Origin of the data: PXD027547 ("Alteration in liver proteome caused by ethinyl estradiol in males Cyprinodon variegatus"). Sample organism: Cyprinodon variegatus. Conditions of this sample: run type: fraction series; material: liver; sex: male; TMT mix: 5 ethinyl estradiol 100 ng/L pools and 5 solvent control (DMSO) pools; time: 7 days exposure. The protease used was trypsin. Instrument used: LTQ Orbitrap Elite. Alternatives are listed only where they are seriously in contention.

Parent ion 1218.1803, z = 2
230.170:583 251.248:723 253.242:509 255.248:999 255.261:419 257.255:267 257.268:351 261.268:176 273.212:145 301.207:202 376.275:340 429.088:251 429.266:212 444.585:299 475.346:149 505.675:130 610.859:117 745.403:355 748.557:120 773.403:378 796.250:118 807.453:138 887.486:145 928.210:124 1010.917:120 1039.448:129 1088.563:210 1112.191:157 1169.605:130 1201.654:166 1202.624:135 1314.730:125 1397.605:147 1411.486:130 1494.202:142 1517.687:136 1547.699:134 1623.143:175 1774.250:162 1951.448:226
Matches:
1) [TMT6plex]-AQGTGELTTLLNSIC[Carbamidomethyl]TAVK[TMT6plex] (confidence 0.99)
Modifications: a TMT 6/10/11-plex tag on the N-terminus, carbamidomethylation on C15 and a TMT 6/10/11-plex tag on K19 | Formula: C99[13C]8H185N25[15N]2O34S | Error: -1.9 ppm | Bond coverage: 9 of 18 | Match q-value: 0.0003
Annotation: 230.17 (cleaved tag), 773.40 (b6), 745.40 (a6), 376.28 (y1), 429.27 (b2), 1088.56 (b9), 301.21 (b1), 1201.65 (b10), 475.35 (y2), 887.49 (y14-H2O^2), 273.21 (a1), 807.45 (y5), 1314.73 (b11)